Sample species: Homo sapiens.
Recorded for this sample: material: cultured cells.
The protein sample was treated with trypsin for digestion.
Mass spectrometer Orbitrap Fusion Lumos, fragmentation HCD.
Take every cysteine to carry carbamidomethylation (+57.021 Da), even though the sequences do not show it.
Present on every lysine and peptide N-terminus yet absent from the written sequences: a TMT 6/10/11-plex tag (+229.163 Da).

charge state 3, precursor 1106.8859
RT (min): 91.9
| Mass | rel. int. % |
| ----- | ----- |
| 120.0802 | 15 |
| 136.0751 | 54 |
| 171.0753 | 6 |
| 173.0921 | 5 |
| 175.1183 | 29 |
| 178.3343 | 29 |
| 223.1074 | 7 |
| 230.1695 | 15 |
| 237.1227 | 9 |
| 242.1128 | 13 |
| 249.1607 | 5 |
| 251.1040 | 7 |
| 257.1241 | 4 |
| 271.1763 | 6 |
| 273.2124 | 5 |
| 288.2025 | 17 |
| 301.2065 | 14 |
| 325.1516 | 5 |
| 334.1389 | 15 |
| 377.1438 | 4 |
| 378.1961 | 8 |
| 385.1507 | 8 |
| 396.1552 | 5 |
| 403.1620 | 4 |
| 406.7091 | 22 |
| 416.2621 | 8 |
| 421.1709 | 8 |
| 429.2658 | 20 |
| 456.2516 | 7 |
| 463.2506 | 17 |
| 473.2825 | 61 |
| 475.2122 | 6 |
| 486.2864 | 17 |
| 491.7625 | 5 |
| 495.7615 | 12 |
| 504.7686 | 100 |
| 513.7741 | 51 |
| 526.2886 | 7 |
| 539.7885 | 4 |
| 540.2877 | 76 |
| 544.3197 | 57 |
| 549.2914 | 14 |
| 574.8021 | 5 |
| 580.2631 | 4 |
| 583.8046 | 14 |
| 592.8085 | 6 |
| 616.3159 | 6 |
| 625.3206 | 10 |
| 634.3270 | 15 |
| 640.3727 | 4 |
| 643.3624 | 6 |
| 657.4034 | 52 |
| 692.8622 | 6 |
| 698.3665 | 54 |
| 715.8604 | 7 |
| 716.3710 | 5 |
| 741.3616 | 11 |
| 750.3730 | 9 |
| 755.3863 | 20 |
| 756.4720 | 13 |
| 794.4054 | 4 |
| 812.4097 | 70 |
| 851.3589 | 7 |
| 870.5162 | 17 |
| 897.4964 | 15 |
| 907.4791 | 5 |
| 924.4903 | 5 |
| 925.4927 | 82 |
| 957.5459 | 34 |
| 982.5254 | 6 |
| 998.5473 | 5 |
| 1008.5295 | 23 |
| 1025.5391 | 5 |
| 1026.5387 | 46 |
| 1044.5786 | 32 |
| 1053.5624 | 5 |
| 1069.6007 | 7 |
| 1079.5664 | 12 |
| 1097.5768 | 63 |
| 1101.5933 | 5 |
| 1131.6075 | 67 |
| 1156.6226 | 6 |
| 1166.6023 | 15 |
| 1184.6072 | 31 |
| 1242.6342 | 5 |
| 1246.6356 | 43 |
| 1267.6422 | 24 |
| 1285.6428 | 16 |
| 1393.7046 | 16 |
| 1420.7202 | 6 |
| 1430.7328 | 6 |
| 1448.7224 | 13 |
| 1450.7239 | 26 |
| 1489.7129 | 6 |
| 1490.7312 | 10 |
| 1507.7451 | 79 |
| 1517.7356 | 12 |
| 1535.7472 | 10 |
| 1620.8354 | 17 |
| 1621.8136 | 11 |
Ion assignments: 175.1183 -> y1; 288.2025 -> y2; 416.2621 -> y3; 473.2825 -> y4; 544.3197 -> y5; 657.4034 -> y6; 756.4720 -> y7; 870.5162 -> y8; 957.5459 -> y9; 1044.5786 -> y10; 1131.6075 -> y11; 1246.6356 -> y12; 1393.7046 -> y13; 1450.7239 -> y14; 1507.7451 -> y15; 1620.8354 -> y16; 301.2065 -> b1; 429.2658 -> b2; 486.2864 -> b3; 698.3665 -> b5; 755.3863 -> b6; 812.4097 -> b7; 925.4927 -> b8; 1026.5387 -> b9; 1097.5768 -> b10; 1184.6072 -> b11; 1448.7224 -> b13; 1535.7472 -> b14; 271.1763 -> y2-NH3; 456.2516 -> y4-NH3; 640.3727 -> y6-NH3; 1490.7312 -> y15-NH3; 794.4054 -> b7-H2O; 907.4791 -> b8-H2O; 1008.5295 -> b9-H2O; 1079.5664 -> b10-H2O; 1166.6023 -> b11-H2O; 1267.6422 -> b12-H2O; 1517.7356 -> b14-H2O; 273.2124 -> a1; 897.4964 -> a8; 998.5473 -> a9; 1420.7202 -> a13; 173.0921 -> internal-TA; 223.1074 -> internal-YS-CO; 251.1040 -> internal-YS; 257.1241 -> internal-AGQ; 377.1438 -> internal-GGFD; 120.0802 -> imm(F); 136.0751 -> imm(Y); 230.1695 -> whole tag
Assignment: AQGPDGGLTASTYSYLGGFDSSSNVLAGQLR (very high)
PTMs: only the fixed ones
Chemical formula: C141[13C]4H225N38[15N]O50
Theoretical neutral mass: 3317.6367 Da
Mass error: -0.3 ppm
Matched intensity: 67%
Bond coverage: 28 of 30
Protein match: Nicotinate phosphoribosyltransferase (NAPRT, Q6XQN6)
Species: Homo sapiens
Precursor neutral mass: 3317.636 Da